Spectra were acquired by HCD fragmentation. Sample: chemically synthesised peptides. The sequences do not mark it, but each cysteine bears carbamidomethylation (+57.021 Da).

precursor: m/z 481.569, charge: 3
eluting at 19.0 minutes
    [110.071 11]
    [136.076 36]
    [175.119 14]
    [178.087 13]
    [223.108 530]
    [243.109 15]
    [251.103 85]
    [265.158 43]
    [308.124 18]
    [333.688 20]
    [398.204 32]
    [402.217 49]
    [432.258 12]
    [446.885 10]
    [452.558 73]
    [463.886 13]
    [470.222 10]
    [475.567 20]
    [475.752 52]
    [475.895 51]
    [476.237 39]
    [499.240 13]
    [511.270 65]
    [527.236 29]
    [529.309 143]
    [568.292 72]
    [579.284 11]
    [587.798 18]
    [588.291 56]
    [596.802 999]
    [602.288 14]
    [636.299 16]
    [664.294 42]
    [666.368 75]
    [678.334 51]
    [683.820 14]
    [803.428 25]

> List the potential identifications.
SYGNAFHHPSAVR
Posterior probability: 99%

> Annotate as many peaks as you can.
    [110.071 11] H immonium
    [136.076 36] Y immonium
    [175.119 14] y1
    [178.087 13] ?
    [223.108 530] a2
    [243.109 15] internal GNA
    [251.103 85] b2
    [265.158 43] y5^2+
    [308.124 18] b3
    [333.688 20] y6^2+
    [398.204 32] y11^3+
    [402.217 49] y7^2+
    [432.258 12] y4
    [446.885 10] ?
    [452.558 73] y12^3+
    [463.886 13] ?
    [470.222 10] ?
    [475.567 20] precursor-H2O^3+
    [475.752 52] y8^2+
    [475.895 51] precursor-NH3^3+
    [476.237 39] ?
    [499.240 13] ?
    [511.270 65] y9^2+
    [527.236 29] ?
    [529.309 143] y5
    [568.292 72] y10^2+
    [579.284 11] ?
    [587.798 18] y11-H2O^2+
    [588.291 56] y11-NH3^2+
    [596.802 999] y11^2+
    [602.288 14] ?
    [636.299 16] ?
    [664.294 42] ?
    [666.368 75] y6
    [678.334 51] y12^2+
    [683.820 14] ?
    [803.428 25] y7